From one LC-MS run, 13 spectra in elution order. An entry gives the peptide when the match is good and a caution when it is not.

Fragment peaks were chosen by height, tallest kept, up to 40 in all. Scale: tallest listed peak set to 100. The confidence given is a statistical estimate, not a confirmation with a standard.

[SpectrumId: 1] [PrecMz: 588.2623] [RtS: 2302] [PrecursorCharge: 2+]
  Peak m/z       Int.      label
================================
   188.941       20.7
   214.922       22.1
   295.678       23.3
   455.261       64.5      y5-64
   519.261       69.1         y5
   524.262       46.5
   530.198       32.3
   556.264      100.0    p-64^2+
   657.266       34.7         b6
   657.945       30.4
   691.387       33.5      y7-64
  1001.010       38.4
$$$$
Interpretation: DASM(ox)HVPAGM(ox)K [weak]

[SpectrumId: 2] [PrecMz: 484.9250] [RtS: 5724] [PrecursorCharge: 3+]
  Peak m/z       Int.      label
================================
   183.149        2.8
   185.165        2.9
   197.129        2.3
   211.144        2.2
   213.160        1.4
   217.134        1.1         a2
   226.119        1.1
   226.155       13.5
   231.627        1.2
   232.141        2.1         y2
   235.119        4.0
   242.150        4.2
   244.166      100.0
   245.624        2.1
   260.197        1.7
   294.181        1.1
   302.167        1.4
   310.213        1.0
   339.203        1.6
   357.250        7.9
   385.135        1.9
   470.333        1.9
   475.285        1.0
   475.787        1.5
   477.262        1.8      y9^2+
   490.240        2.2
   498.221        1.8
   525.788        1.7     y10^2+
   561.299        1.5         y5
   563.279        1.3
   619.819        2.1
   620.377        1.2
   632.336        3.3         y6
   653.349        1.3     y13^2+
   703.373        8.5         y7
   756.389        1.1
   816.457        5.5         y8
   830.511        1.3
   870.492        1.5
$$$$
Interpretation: FPASPHLAATVEGR [strong]
Molecular formula: C65H101N19O19; Calculated monoisotopic mass: 1451.7521 Da; Protein match: ATP-dependent dethiobiotin synthetase BioD (bioD, Q8KGC0); Species: Chlorobaculum tepidum

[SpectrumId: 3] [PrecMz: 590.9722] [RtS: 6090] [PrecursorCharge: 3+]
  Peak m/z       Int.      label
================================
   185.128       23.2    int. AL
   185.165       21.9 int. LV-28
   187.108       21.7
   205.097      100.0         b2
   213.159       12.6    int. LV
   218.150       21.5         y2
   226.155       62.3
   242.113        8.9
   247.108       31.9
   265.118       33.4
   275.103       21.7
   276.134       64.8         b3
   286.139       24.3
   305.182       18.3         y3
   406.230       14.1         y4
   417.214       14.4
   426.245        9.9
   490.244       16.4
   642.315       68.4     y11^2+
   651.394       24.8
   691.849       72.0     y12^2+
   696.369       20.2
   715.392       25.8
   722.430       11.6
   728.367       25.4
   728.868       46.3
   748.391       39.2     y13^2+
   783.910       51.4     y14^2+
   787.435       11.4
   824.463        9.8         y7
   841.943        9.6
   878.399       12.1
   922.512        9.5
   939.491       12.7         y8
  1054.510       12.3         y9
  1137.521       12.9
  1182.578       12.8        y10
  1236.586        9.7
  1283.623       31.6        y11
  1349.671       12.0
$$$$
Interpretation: GFALVTQDDRYVTSAK [very strong]
Molecular formula: C78H123N21O26; Calculated monoisotopic mass: 1769.8948 Da; Protein match: Exodeoxyribonuclease 7 large subunit (xseA, Q8KBF9); Species: Chlorobaculum tepidum

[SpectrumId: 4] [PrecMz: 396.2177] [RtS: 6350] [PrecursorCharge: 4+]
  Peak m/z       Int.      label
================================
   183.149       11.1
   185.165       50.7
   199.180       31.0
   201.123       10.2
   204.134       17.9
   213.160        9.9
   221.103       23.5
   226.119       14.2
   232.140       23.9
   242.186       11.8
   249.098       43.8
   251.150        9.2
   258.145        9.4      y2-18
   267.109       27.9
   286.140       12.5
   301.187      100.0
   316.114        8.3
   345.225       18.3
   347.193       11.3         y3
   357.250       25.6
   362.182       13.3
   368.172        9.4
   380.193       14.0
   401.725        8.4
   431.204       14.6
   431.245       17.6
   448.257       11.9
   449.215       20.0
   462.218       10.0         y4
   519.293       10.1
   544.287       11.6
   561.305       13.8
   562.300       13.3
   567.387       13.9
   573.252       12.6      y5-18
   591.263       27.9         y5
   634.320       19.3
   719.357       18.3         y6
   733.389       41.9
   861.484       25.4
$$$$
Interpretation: GLEHLSLLKEDAEK [strong]
Molecular formula: C69H116N18O24; Calculated monoisotopic mass: 1580.8410 Da; Protein match: Adenylylsulfate reductase, alpha subunit (apsA, Q8KE27); Species: Chlorobaculum tepidum
Likely also present: VIIKVDAFPGK, charge 3, m/z 396.25; its peaks: y2 204.134, b2 213.160, y3 301.187, y4 448.257, y5 519.293, y6 634.320, y7 733.389, y8 861.484

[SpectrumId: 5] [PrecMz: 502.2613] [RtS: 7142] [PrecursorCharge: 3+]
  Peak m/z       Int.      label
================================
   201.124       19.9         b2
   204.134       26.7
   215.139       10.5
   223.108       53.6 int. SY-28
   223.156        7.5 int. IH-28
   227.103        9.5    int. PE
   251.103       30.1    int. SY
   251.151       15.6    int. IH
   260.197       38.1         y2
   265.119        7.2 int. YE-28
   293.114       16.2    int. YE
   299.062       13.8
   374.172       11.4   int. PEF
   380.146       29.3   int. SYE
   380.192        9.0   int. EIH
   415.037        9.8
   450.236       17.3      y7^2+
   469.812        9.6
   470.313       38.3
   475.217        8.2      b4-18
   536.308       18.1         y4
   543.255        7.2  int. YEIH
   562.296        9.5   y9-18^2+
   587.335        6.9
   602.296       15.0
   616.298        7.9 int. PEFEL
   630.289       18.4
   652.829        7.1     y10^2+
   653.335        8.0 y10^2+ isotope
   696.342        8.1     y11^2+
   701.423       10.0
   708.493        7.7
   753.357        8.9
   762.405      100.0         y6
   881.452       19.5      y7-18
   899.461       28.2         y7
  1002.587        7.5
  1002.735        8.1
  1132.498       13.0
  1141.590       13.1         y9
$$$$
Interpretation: ISYEIHPEFELK [very strong]
Molecular formula: C71H105N15O21; Calculated monoisotopic mass: 1503.7609 Da; Protein match: Trigger factor (tig, Q8KB57); Species: Chlorobaculum tepidum

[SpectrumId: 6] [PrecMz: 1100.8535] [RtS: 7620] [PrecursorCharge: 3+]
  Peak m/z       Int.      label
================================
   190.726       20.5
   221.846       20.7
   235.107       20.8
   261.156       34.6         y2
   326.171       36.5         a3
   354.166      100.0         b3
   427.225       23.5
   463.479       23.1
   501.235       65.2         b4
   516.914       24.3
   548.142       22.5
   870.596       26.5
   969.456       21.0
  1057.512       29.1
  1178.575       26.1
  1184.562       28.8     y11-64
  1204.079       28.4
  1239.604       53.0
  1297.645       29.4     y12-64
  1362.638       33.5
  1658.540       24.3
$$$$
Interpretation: (pyro)-QEIFSTAADNQTSVEVHVLQGERPM(ox)ASDNK [weak]

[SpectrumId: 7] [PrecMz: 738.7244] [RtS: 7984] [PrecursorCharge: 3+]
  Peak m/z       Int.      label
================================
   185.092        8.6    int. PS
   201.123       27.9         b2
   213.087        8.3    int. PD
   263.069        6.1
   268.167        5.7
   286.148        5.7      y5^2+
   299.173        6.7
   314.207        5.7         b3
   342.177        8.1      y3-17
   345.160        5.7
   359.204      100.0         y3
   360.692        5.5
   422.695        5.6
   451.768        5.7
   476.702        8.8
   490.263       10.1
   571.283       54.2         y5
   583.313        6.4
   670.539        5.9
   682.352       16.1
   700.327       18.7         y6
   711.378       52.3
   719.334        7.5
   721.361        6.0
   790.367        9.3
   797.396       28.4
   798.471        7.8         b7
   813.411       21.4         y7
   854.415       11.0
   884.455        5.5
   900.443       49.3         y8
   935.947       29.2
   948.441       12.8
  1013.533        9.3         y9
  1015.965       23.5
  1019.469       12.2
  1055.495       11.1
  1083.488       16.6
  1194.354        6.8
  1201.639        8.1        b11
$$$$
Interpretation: SLINKIESQSTLSIEPDPSR [strong]
Molecular formula: C94H160N26O35; Calculated monoisotopic mass: 2213.1539 Da; Protein match: Lipoprotein (CT1770, Q8KBL6); Species: Chlorobaculum tepidum

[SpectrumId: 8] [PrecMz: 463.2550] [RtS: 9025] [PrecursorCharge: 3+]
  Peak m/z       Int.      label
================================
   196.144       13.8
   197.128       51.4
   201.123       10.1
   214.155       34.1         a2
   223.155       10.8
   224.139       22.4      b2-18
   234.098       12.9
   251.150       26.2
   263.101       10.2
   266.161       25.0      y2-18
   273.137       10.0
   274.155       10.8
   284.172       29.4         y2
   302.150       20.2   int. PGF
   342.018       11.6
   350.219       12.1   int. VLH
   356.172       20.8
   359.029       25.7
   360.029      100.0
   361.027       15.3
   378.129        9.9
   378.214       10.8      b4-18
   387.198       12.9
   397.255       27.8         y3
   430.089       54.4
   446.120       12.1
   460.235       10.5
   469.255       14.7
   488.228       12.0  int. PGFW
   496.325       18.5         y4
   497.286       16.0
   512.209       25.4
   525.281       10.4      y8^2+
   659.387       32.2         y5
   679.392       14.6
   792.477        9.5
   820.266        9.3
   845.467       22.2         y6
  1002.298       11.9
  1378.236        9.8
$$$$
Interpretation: QLPGFWYVLHK [very strong]
Molecular formula: C70H98N16O14; Calculated monoisotopic mass: 1386.7448 Da; Protein match: Ribonuclease R (rnr, Q8KF23); Species: Chlorobaculum tepidum

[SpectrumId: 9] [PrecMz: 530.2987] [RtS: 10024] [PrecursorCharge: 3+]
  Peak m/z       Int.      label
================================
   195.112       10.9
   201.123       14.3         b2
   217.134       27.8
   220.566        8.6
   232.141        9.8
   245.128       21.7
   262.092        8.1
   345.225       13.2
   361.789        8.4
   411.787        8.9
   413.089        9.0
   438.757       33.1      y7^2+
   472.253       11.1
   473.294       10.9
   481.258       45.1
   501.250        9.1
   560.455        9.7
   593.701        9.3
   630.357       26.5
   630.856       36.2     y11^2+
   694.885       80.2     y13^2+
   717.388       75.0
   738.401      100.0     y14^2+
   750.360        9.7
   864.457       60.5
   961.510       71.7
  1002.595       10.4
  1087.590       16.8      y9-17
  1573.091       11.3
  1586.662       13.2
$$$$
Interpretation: ISGAGVLDLADRVFR [strong]
Molecular formula: C70H117N21O21; Calculated monoisotopic mass: 1587.8733 Da; Protein match: tRNA modification GTPase MnmE (mnmE, Q8KAS1); Species: Chlorobaculum tepidum

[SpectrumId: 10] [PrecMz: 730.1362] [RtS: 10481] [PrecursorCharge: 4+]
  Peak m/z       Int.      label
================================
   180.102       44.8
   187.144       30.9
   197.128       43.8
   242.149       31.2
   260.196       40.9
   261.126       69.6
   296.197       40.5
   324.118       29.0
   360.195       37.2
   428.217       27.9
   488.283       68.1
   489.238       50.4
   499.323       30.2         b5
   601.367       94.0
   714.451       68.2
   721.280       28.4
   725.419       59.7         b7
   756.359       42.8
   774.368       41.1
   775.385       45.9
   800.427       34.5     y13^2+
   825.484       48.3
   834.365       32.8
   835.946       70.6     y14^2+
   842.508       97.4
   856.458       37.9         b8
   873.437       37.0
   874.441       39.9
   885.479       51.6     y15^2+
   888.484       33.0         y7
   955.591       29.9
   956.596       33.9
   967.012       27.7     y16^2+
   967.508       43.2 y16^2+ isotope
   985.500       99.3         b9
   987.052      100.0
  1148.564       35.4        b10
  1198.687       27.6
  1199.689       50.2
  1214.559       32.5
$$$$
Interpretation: KGIVTPEMEYVAIRENQALEAWIEK [strong]
Molecular formula: C131H209N33O40S; Calculated monoisotopic mass: 2916.5055 Da; Protein match: Phosphomethylpyrimidine synthase (thiC, Q8KCH9); Species: Chlorobaculum tepidum
Likely also present: IM(ox)VEPTSVEETIQILNNIK, charge 3, m/z 729.72; its peaks: y2 260.196, b2 261.126, b3 360.195, y4 488.283, b4 489.238, y5 601.367, y6 714.451, b7 774.368, y7 842.508, b8 873.437, y8 955.591

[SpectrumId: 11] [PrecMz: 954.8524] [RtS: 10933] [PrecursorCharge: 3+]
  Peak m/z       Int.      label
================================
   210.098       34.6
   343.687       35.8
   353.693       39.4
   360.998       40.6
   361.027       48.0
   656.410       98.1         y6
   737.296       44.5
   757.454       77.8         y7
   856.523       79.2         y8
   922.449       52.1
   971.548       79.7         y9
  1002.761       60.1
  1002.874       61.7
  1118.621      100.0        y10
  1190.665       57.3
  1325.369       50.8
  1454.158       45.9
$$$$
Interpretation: IFGTQVATPTTPVVNFAFDVTPGTLIR [weak]

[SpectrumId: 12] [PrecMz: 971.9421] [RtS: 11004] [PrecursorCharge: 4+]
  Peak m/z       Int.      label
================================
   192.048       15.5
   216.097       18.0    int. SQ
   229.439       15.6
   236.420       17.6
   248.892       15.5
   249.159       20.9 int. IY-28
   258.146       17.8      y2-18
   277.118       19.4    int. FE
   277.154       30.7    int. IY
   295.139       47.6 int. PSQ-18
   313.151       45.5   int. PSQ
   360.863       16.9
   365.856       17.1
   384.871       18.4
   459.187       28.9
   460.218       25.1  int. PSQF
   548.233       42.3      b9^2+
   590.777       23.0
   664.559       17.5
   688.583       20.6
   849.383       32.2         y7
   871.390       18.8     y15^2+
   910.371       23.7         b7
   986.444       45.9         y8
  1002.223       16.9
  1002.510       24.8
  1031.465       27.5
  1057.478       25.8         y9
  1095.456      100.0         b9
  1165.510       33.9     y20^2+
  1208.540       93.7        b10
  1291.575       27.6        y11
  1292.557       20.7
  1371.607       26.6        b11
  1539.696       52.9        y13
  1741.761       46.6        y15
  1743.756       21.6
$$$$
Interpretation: YFHSM(ox)LDQGIYLAPSQFEAMFTSFAHTDEDLEK [strong]
Molecular formula: C176H250N40O56S2; Calculated monoisotopic mass: 3883.7386 Da; Protein match: Glutamate-1-semialdehyde 2,1-aminomutase (hemL, Q8KAQ7); Species: Chlorobaculum tepidum

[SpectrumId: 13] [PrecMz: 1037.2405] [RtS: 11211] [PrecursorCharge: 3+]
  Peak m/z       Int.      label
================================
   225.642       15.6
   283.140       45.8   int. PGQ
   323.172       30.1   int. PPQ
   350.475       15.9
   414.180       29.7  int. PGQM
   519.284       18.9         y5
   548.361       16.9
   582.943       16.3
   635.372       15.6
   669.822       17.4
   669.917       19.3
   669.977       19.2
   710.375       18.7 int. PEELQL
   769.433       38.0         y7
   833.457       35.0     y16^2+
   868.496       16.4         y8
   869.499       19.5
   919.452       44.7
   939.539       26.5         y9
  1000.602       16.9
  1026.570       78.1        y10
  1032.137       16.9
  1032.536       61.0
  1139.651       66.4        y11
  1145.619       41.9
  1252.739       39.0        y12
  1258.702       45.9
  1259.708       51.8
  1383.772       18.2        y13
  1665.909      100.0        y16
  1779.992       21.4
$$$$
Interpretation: VSPPQPEELQLLLPGQMLISAVHLGTVSR [strong]
Molecular formula: C139H233N37O41S; Calculated monoisotopic mass: 3108.7005 Da; Protein match: alanine dehydrogenase (CT0650, Q8KEN6); Species: Chlorobaculum tepidum

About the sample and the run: Sample source (organism): Chlorobaculum tepidum TLS. Experimental condition: material: whole cell lysate; time: 40 hours post incubation. The peptides come from proteins digested with trypsin. The method of fragmentation was HCD.